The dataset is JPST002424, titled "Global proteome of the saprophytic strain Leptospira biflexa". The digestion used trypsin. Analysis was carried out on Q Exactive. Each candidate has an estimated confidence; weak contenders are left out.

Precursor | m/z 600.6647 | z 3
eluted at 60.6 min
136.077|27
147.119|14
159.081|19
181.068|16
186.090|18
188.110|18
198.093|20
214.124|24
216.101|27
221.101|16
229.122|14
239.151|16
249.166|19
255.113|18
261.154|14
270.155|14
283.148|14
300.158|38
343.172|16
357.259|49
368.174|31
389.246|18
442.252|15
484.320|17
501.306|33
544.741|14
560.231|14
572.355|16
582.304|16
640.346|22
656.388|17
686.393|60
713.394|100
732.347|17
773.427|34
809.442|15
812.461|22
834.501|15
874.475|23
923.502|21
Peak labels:
* 713.394 = b7
* 686.393 = y7
* 357.259 = y3
* 300.158 = GLE internal
* 773.427 = y8
* 501.306 = y5
* 216.101 = NT internal
* 214.124 = VN internal
* 874.475 = y9
* 812.461 = b8
* 198.093 = NT-H2O internal
* 186.090 = NA internal
* 572.355 = y6
* 343.172 = GDGL internal
* 582.304 = b6-H2O
* 283.148 = b3-H2O
Peptide call: KGDGLEIVNTSNAGSPLK (90%)
Precursor error: +16.5 ppm; Intensity explained: 55%; Bond coverage: 8 of 17; Neutral mass: 1798.972 Da; Residues whose order the peaks leave open: K1-I7, G14-S15, P16-K18